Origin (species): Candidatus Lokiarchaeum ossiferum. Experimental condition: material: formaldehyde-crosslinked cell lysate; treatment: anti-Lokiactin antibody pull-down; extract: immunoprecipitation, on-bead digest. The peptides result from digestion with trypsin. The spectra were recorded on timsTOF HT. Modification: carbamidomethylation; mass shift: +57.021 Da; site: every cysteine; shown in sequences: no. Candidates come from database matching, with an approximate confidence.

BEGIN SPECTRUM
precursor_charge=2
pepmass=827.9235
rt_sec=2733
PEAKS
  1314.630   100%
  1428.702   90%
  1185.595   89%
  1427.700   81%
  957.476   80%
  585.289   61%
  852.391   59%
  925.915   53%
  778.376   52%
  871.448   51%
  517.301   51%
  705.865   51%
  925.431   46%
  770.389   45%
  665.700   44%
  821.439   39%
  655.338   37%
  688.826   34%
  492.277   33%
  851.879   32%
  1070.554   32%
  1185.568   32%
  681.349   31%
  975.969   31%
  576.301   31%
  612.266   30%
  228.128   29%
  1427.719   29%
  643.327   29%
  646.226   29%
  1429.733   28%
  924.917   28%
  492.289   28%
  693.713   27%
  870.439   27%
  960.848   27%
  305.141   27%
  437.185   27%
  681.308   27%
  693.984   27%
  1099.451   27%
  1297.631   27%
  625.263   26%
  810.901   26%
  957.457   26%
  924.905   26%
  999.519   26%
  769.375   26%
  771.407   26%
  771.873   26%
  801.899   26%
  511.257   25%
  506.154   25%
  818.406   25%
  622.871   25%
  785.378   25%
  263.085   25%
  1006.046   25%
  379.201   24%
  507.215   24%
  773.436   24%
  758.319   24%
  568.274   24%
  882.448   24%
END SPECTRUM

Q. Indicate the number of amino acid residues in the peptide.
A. A total of 14 residues.

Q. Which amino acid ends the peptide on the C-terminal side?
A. K, that is, lysine.

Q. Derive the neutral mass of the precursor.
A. Computed: 1653.832 Da. Method: (m/z − 1.00728) × 2.

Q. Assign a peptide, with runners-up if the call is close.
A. VQIEDISNTYIMTK
ID confidence: high

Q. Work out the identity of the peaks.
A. y11 = 1314.630 | y12 isotope = 1428.702 | y10 = 1185.595 | y12 = 1427.700 | y8 = 957.476 | b5 = 585.289 | y13^2+ = 778.376 | y5 = 655.338 | y9 = 1070.554 | b6-NH3 = 681.349 | y4 = 492.289 | y7 = 870.439 | y13-H2O^2+ = 769.375 | y3 = 379.201

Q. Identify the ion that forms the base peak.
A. The ion at m/z 1314.630 is y11, corresponding to the last 11 residues (EDISNTYIMTK), charge 1+.

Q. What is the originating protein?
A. DZANK-type domain-containing protein (NEF87_000704, A0ABY6HPD2), residues 3 to 16.

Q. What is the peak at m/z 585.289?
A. Peak at m/z 585.289, assigned b5: the first 5 residues (VQIED), charge 1+.

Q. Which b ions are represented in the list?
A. b5.